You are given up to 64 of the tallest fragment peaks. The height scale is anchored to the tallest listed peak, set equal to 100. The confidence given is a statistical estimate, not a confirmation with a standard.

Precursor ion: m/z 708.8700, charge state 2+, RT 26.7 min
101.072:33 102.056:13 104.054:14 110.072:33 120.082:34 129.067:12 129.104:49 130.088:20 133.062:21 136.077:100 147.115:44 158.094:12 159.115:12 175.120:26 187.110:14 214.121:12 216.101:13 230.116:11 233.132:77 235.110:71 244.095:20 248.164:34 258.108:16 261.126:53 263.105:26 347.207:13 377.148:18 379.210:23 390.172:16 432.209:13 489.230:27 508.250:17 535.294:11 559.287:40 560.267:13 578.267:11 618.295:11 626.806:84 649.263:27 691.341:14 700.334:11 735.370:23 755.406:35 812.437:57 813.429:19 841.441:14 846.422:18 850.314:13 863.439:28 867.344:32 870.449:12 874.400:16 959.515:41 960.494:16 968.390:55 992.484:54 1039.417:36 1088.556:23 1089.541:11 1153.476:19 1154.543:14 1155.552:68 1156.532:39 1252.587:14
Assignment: VTQEFGPVPDTAR, very strong, 99%
Theoretical neutral mass: 1415.7045 Da
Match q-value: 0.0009
From protein: Aconitate hydratase, mitochondrial (ACO2, Q99798)
Protein positions: 636-648
Fragment annotation: imm(Q) at 101.072, imm(E) at 102.056, imm(F) at 120.082, y(1)-NH3 at 158.094, y(1) at 175.120, y(3) at 347.207, y(5) at 559.287, y(7) at 755.406, y(8) at 812.437, y(9) at 959.515, y(10) at 1088.556, b(11)-NH3 at 1154.543

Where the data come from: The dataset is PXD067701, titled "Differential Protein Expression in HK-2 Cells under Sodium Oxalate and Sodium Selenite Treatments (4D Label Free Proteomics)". The material is from Homo sapiens. Sample conditions: strain: HK-2; material: cells; treatment: sodium oxalate. For digestion, trypsin was used. Instrument: Q Exactive; fragmentation: HCD.